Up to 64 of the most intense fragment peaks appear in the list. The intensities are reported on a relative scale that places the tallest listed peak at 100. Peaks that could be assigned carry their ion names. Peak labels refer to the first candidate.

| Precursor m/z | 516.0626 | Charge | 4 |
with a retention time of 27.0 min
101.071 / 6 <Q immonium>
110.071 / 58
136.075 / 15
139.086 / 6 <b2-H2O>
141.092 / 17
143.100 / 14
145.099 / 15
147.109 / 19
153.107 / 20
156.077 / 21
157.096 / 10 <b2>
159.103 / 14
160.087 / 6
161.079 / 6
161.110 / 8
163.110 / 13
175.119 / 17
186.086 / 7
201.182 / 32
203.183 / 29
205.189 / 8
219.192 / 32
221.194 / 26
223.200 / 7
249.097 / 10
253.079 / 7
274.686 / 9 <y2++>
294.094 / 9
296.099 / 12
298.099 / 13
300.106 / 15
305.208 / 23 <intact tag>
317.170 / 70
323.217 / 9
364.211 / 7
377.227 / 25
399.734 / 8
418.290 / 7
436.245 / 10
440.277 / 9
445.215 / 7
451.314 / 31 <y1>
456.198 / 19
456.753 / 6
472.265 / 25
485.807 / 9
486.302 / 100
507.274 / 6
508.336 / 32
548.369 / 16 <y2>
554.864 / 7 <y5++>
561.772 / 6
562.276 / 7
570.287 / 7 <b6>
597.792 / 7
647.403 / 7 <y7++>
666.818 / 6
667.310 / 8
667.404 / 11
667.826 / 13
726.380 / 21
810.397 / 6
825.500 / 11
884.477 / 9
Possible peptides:
1. VGQAVDVVGQAGK(itraq8)PK(itraq8) [80%]
2. none of these [20%]
Precursor neutral mass: 2060.221 Da

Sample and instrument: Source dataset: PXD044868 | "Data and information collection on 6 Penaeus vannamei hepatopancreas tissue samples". Sample origin: Penaeus vannamei. Proteins were proteolysed with trypsin. The instrument used was Q Exactive HF.